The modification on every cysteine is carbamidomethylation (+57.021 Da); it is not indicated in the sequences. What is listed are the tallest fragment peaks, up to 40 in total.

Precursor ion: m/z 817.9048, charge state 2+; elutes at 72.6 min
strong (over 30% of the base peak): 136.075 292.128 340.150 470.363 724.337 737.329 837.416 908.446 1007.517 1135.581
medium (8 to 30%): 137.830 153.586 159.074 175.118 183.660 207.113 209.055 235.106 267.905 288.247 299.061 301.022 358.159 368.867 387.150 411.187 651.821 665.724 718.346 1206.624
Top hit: ELDAAQVALNNFSSR [0.99]
Elemental formula: C69H111N21O25
Calculated mass: 1633.8060 Da
Precursor mass error: -6.7 ppm
Explained intensity: 53%
Bond coverage: 8 of 14
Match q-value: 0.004
Protein: Putative dihem cytochrome c (NITMOv2_0741, A0A0K2G990)
Location: 203-217
Species: Nitrospira moscoviensis
Order not fixed by the main ion series: E1-D3, N10-S14
Fragment ions: 175.118 y(1), 724.337 y(6), 837.416 y(7), 908.446 y(8), 1007.517 y(9), 1135.581 y(10), 1206.624 y(11), 358.159 b(3), 340.150 b(3)-H2O, 411.187 b(4)-H2O, 207.113 int. FS-CO, 235.106 int. FS

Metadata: Sample origin: Nitrospira moscoviensis. Experimental condition: run type: fraction series; strain: M-1; genome: NZ_CP011801.1; material: cells; medium: NOB mineral salts medium with nitrite; setting: membrane bioreactor, steady state; extract: soluble protein fraction, high pH reversed-phase fractionated; fraction: high pH fraction 5. Protease used: trypsin. MS/MS acquired on Q Exactive.